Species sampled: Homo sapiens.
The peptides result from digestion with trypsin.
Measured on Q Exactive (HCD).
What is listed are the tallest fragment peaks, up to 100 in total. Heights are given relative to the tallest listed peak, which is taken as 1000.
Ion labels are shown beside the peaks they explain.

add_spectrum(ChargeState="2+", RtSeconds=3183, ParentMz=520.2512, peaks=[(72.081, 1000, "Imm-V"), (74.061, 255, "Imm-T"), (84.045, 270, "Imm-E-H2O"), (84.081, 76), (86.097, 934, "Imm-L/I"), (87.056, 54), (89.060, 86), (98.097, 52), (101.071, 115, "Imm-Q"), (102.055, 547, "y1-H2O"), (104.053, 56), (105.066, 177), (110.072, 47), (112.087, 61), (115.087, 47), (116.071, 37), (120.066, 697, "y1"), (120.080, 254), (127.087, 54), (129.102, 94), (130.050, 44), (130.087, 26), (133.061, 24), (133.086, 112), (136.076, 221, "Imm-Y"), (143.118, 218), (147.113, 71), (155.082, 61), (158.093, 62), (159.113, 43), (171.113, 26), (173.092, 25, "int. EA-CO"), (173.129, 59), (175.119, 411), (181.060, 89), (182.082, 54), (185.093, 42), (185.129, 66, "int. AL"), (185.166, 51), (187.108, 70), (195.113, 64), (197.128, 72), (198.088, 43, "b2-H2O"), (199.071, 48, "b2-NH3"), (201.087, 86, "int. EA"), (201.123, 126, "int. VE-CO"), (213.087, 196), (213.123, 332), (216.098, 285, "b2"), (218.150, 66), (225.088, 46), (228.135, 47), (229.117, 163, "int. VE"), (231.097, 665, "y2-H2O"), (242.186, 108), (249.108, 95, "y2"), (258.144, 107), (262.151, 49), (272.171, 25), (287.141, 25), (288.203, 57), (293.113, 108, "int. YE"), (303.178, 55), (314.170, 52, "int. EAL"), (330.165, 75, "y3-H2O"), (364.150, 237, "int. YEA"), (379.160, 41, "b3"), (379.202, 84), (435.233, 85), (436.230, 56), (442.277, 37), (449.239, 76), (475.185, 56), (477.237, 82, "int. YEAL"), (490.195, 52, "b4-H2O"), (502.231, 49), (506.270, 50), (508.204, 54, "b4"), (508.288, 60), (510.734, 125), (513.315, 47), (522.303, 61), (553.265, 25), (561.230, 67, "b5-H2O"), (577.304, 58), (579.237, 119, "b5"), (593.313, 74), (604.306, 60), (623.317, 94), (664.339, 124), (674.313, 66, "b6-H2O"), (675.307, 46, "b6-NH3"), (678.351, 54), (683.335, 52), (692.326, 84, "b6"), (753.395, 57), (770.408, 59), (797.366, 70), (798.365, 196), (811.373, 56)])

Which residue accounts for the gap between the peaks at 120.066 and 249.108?
The difference is 129.042, which corresponds to glutamate (E), residue mass 129.043.

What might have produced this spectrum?
SQYEALVET
Est. probability: 0.99

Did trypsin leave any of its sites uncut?
None present.

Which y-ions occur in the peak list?
y1 and y2.

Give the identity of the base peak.
m/z 72.081 is due to Imm-V, that is, the immonium ion of valine.

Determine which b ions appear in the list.
b2, b3, b4, b5 and b6.